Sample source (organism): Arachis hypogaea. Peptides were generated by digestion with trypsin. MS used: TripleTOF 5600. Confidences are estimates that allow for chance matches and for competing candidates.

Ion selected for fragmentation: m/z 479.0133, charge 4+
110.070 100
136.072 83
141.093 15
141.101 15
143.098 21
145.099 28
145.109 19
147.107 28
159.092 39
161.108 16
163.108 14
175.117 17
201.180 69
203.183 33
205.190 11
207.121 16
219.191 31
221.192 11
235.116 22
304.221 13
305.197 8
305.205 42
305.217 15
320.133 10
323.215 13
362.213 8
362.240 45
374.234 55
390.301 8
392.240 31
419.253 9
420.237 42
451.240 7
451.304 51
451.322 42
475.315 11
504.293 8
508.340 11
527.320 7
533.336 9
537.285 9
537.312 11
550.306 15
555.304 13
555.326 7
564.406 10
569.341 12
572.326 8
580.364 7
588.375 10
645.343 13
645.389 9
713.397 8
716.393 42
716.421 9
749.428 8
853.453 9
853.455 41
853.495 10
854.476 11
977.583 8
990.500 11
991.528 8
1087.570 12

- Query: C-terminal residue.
  R, arginine.

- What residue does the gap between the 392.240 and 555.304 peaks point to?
  Peak-to-peak difference 163.064; matches tyrosine (Y), residue mass 163.063.

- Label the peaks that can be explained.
  immonium H at 110.070, immonium Y at 136.072, y1 at 175.117, b1 at 392.240, a2 at 527.320, b12^3 at 537.285, b2 at 555.304, y5 at 645.343, y6 at 716.393, y7 at 853.453, y8 at 990.500, y9 at 1087.570

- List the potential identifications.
  (+304.21)-SYLSAPHHAELVER - 99%

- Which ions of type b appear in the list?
  b1, b2 and b12.

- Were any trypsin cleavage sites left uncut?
  There are none.

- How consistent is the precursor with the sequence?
  m/z calculated: 479.0100. Resulting error: +6.9 ppm.

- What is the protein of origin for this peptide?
  MI domain-containing protein (Ahy_B01g054119, A0A445ATC1), residues 263 to 276; it is shared, with other genes numbering 1.